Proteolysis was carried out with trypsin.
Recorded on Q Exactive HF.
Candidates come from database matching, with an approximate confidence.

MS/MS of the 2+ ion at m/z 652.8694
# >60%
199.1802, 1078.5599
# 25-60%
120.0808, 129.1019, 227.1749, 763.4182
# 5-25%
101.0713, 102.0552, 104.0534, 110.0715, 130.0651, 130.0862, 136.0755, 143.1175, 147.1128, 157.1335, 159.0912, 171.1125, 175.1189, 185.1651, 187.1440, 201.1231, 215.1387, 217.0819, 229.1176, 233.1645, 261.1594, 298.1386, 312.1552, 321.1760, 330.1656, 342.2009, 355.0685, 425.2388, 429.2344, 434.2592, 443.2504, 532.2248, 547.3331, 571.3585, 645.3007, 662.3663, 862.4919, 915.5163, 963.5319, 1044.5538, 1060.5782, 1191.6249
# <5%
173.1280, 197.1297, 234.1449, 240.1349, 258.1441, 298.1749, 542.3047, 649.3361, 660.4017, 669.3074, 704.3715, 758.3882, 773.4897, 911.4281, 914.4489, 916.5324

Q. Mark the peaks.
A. y1 +K (147.11) | y2 +S (234.14) | y3 +S (321.18) | y4 +L (434.26) | y6 +DI (662.37) | y7 +T (763.42) | y8 +V (862.49) | y9 +T (963.53) | y10 +D (1078.56) | b2 +LL (227.17) | b3 +D (342.20) | b4 +T (443.25) | b7 +VTD (758.39) | y1-H2O (129.10) | y1-NH3 (130.09) | b4-H2O (425.24) | a2 (199.18) | internal-TV-CO (173.13) | internal-TV (201.12) | internal-DT (217.08) | internal-LD (229.12) | internal-LDT-H2O (312.16) | internal-LDT (330.17) | internal-LDTV (429.23)

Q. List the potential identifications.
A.
- LLDTVTDILSSK | 0.99